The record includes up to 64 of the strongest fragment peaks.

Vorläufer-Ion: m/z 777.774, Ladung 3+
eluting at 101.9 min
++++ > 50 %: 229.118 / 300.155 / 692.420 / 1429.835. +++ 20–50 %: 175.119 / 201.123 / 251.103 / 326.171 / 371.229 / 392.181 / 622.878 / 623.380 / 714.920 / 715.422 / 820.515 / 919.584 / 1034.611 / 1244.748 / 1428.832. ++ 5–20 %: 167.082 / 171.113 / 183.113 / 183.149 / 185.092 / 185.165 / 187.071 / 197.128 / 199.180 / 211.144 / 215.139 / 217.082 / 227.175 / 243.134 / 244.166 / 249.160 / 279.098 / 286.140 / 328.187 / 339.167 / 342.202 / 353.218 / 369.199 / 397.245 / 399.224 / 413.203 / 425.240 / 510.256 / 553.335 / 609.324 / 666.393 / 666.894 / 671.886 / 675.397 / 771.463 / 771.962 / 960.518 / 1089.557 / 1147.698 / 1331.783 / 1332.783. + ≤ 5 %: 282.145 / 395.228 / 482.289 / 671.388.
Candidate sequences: {"LDAVIDYLPSPLDVKPIIGHR": "99%"}
Modified residues: none
Calculated monoisotopic mass: 2330.2998 Da
Explained intensity: 88%
Order taken from the database: L1-D2, I5-Y7, P16-I17, G19-H20
Marked peaks: [(167.08, "internal PS-18"), (171.11, "internal AV"), (175.12, "y1"), (183.15, "internal LP-28"), (185.09, "internal PS"), (187.07, "internal DA"), (199.18, "internal II-28"), (201.12, "a2"), (211.14, "internal LP"), (227.18, "internal II"), (229.12, "b2"), (251.10, "internal DY-28"), (279.10, "internal DY"), (282.15, "b3-18"), (286.14, "internal DAV"), (300.16, "b3"), (326.17, "internal PLD"), (328.19, "internal VID"), (369.20, "y3"), (371.23, "a4"), (392.18, "internal IDY"), (395.23, "internal LPSP"), (399.22, "b4"), (413.20, "internal SPLD"), (425.24, "internal PLDV"), (482.29, "y4"), (510.26, "internal PSPLD"), (553.34, "internal PLDVK"), (609.32, "b6-18"), (622.88, "y11(2+)"), (623.38, "y11(2+) M+1"), (666.39, "y12(2+)"), (666.89, "y12(2+) M+1"), (675.40, "y6-17"), (692.42, "y6"), (714.92, "y13(2+)"), (715.42, "y13(2+) M+1"), (771.46, "y14(2+)"), (820.52, "y7"), (919.58, "y8"), (1034.61, "y9"), (1147.70, "y10"), (1244.75, "y11"), (1331.78, "y12"), (1332.78, "y12 M+1"), (1428.83, "y13"), (1429.84, "y13 M+1")]

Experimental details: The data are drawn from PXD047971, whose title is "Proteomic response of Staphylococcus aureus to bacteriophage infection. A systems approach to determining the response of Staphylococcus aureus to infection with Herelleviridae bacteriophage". The sample was obtained from Staphylococcus aureus. Experimental condition: strain: SA191REV (sequence type 239); material: cells; medium: LB. Enzyme used for proteolysis: trypsin. Spectrometer: Q Exactive HF.